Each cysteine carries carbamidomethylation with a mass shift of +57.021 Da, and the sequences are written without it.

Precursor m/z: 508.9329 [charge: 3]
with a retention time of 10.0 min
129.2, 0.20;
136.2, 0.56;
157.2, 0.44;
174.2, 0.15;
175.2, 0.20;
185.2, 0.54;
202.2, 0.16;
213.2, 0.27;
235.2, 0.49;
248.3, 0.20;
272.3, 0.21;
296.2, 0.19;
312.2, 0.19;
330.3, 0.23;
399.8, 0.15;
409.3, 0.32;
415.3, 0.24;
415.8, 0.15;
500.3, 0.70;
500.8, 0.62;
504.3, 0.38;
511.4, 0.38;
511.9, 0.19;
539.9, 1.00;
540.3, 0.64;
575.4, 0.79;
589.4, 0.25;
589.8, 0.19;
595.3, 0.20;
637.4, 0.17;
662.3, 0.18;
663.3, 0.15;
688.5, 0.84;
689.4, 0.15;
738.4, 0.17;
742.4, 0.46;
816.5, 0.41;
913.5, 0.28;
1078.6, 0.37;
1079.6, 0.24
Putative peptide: IAYVGPDATHAQGPK (99%)
Modified residues: none
Chemical formula: C68H105N19O21
Calculated mass: 1523.7732 Da
Cleavages seen: 7 of 14
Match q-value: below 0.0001
Organism: Nitrosopumilus maritimus
Assigned peaks:
129.2, 0.20 = y1-H2O;
136.2, 0.56 = immonium Y;
157.2, 0.44 = a2;
174.2, 0.15 = unknown;
175.2, 0.20 = unknown;
185.2, 0.54 = b2;
202.2, 0.16 = unknown;
213.2, 0.27 = unknown;
235.2, 0.49 = unknown;
248.3, 0.20 = unknown;
272.3, 0.21 = unknown;
296.2, 0.19 = unknown;
312.2, 0.19 = unknown;
330.3, 0.23 = b3-H2O;
399.8, 0.15 = unknown;
409.3, 0.32 = unknown;
415.3, 0.24 = unknown;
415.8, 0.15 = unknown;
500.3, 0.70 = y5;
500.8, 0.62 = unknown;
504.3, 0.38 = b5;
511.4, 0.38 = y10++;
511.9, 0.19 = unknown;
539.9, 1.00 = y11++;
540.3, 0.64 = unknown;
575.4, 0.79 = unknown;
589.4, 0.25 = y12++;
589.8, 0.19 = unknown;
595.3, 0.20 = unknown;
637.4, 0.17 = y6;
662.3, 0.18 = unknown;
663.3, 0.15 = unknown;
688.5, 0.84 = unknown;
689.4, 0.15 = unknown;
738.4, 0.17 = y7;
742.4, 0.46 = unknown;
816.5, 0.41 = unknown;
913.5, 0.28 = unknown;
1078.6, 0.37 = y11;
1079.6, 0.24 = y11 isotope

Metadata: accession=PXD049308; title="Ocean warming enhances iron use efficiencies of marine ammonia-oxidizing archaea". Sample species: Nitrosopumilus maritimus SCM1. Recorded for this sample: strain: SCM1; material: whole cells; medium: trace metal clean medium with 1 mM ammonia. Proteolysis was carried out with trypsin. These spectra were measured on Orbitrap Fusion. Fragment tolerance: 0.5 m/z.